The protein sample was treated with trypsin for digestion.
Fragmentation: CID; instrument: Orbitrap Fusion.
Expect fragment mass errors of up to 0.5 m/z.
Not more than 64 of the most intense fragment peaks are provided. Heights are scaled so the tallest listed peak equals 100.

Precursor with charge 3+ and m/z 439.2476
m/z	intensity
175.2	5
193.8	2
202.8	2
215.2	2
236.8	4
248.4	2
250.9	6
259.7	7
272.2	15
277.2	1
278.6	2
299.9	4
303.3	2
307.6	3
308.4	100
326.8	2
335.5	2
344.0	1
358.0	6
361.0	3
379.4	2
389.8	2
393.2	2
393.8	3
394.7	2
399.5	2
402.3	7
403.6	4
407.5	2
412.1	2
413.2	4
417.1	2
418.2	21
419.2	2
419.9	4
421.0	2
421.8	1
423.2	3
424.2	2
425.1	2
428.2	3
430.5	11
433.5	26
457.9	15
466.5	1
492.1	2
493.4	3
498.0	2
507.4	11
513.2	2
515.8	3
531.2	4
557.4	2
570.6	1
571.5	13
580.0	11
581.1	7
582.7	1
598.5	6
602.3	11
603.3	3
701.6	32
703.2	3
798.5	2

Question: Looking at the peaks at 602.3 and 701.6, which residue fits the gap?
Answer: A gap of 99.3 fits valine (V), residue mass 99.1.

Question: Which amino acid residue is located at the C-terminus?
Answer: Arginine, R.

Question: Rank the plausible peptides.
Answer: [TMT6plex]-RNDVAEVQR (confidence 99%)

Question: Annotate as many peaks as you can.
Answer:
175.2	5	y(1)+
193.8	2	none
202.8	2	none
215.2	2	none
236.8	4	none
248.4	2	none
250.9	6	none
259.7	7	none
272.2	15	none
277.2	1	none
278.6	2	none
299.9	4	none
303.3	2	none
307.6	3	none
308.4	100	b(3)++
326.8	2	none
335.5	2	none
344.0	1	none
358.0	6	none
361.0	3	none
379.4	2	none
389.8	2	none
393.2	2	b(5)++
393.8	3	none
394.7	2	none
399.5	2	none
402.3	7	y(3)+
403.6	4	none
407.5	2	none
412.1	2	none
413.2	4	none
417.1	2	none
418.2	21	none
419.2	2	none
419.9	4	none
421.0	2	none
421.8	1	none
423.2	3	none
424.2	2	none
425.1	2	none
428.2	3	none
430.5	11	none
433.5	26	parent-H2O+++
457.9	15	b(6)++
466.5	1	none
492.1	2	none
493.4	3	none
498.0	2	none
507.4	11	b(7)++
513.2	2	none
515.8	3	none
531.2	4	none
557.4	2	none
570.6	1	none
571.5	13	b(8)++
580.0	11	none
581.1	7	none
582.7	1	none
598.5	6	none
602.3	11	y(5)+
603.3	3	y(5)+ isotope
701.6	32	y(6)+
703.2	3	none
798.5	2	none

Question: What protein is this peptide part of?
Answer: Carboxy-terminal kinesin 2 (PAPYR_1729, A0ABQ8UR52), residues 784 to 792.

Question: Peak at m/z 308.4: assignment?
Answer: Assignment for m/z 308.4: b(3)++, i.e. the first 3 residues (RND), charge 2+.

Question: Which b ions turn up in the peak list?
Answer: b3, b5, b6, b7 and b8.

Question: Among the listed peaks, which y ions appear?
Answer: y1, y3, y5 and y6.